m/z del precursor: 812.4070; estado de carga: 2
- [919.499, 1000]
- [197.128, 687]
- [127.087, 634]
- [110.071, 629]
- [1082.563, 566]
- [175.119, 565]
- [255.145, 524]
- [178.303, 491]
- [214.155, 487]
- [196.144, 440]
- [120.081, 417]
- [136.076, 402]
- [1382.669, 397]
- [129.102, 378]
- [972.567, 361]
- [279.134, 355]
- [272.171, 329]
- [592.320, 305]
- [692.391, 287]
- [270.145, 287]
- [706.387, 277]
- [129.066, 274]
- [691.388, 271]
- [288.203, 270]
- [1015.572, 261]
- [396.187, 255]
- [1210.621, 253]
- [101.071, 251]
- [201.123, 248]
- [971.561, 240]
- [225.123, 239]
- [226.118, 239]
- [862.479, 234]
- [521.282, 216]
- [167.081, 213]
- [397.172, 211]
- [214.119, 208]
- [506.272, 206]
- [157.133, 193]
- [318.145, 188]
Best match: QIGDQYGGVTVSFPR (confident)
Mods: none; Mass error: -3.6 ppm; Share of listed intensity explained: 49%; Bond coverage: 9 of 14; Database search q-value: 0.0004; Source protein: K Homology domain-containing protein (O3P69_014483, A0AAW0TCQ9); Position in protein: 905-919; Protein's organism: Scylla paramamosain; Precursor neutral mass: 1622.799 Da
Peak annotations:
  101.071 a1
  120.081 imm F
  136.076 imm Y
  175.119 y1
  201.123 VT internal
  214.119 GGV internal
  214.155 a2
  225.123 b2-NH3
  255.145 y2-NH3
  272.171 y2
  396.187 b4-H2O
  397.172 b4-NH3
  506.272 y4
  706.387 y6
  862.479 y8
  919.499 y9
  1082.563 y10
  1210.621 y11
  1382.669 y13

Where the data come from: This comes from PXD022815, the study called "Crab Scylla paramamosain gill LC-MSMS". The analysed material came from Scylla paramamosain. The sample was digested using trypsin. Instrument = Orbitrap Fusion Lumos; fragmentation = HCD.